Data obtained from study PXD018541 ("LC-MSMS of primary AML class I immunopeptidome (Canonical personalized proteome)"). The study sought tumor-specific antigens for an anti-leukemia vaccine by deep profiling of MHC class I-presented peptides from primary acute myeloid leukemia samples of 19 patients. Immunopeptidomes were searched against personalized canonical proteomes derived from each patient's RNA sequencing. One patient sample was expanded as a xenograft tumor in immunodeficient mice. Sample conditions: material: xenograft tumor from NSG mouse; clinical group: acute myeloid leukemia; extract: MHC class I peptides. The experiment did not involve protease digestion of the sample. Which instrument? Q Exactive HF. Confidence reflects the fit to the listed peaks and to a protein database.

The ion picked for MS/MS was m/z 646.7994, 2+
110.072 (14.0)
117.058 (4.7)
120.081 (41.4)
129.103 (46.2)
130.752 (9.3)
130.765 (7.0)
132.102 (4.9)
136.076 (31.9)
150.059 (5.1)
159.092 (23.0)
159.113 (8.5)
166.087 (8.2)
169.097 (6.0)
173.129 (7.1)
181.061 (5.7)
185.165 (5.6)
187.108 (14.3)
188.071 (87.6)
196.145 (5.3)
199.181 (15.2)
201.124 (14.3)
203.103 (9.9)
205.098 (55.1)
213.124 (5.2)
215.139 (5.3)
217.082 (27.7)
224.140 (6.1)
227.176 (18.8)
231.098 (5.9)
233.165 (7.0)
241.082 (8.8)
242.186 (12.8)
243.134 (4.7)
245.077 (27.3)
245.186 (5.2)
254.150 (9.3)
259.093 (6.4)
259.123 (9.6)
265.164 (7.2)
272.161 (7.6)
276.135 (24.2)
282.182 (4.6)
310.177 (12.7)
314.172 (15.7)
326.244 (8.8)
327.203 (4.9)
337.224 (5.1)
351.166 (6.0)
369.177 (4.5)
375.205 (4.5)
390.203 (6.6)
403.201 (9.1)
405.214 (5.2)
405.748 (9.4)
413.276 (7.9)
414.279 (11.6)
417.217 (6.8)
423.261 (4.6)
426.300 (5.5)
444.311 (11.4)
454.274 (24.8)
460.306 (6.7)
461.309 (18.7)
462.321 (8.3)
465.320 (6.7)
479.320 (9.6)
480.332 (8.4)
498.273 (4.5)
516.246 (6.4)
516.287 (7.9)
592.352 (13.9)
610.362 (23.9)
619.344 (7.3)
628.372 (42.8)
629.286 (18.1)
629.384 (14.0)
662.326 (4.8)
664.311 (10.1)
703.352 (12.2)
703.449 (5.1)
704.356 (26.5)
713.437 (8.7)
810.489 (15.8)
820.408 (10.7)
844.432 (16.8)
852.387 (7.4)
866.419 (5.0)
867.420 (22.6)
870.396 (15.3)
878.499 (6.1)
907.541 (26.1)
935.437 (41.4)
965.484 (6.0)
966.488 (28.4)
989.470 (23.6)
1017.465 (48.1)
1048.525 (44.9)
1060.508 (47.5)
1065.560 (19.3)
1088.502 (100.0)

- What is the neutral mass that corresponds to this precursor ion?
  That works out to 1291.584 Da: (m/z − 1.00728) × 2.

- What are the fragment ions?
  * 205.098 = y1
* 276.135 = y2
* 664.311 = y6
* 820.408 = y7
* 935.437 = y8
* 1048.525 = y9
* 245.077 = b2
* 629.286 = b5
* 870.396 = b8
* 1017.465 = b9
* 1088.502 = b10
* 516.246 = y9-17(2+)
* 852.387 = b8-18
* 217.082 = a2
* 989.470 = a9
* 1060.508 = a10
* 120.081 = immonium F
* 159.092 = immonium W

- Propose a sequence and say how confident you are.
  1. DEIDRPGSFAW (prob. 99%)

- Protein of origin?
  Calcineurin-binding protein cabin-1 (CABIN1, Q9Y6J0), residues 1590 to 1600.

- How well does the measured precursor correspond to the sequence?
  From the calculated m/z, 646.7989, an error of +0.7 ppm follows.

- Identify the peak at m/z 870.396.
  Identity of m/z 870.396: b8 - the first 8 residues (DEIDRPGS), charge 1+.

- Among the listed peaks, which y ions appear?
  y1, y2, y6, y7, y8 and y9.